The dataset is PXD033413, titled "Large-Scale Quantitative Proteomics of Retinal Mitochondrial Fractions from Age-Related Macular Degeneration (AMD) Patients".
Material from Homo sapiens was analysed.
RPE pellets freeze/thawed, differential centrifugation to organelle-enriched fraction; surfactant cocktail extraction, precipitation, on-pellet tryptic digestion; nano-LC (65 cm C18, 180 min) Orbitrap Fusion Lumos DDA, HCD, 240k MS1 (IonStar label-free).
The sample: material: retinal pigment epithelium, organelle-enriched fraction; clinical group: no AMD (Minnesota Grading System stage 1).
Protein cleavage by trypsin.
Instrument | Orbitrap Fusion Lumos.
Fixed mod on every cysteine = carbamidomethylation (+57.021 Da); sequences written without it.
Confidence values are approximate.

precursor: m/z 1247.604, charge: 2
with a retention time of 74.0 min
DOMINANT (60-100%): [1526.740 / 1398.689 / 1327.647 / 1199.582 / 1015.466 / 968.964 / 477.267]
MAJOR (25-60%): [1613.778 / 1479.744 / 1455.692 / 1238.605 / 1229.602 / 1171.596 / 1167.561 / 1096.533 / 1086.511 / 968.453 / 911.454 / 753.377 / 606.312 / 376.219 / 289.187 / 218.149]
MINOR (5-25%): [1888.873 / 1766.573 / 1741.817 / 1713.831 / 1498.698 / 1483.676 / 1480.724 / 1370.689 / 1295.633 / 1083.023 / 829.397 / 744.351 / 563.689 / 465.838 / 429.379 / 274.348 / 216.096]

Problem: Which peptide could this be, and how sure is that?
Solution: LSELDDRADALQAGASQFETSAAK
Estimated confidence: 0.99

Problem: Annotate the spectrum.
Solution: 1015.466 b9, 1327.647 b12, 1526.740 b15, 1199.582 b11, 968.964 y19^2, 1398.689 b13, 477.267 y5, 1238.605 precursor-H2O^2, 376.219 y4, 1167.561 y12, 753.377 y7, 218.149 y2, 1086.511 b10, 1479.744 y15, 289.187 y3, 1096.533 y11, 911.454 y18^2, 968.453 y9, 1613.778 b16, 1455.692 b14, 1171.596 a11, 606.312 y6, 1083.023 y21^2, 1741.817 b17, 1713.831 a17, 1888.873 b18, 1370.689 a13, 1295.633 y13, 829.397 b7, 216.096 SQ internal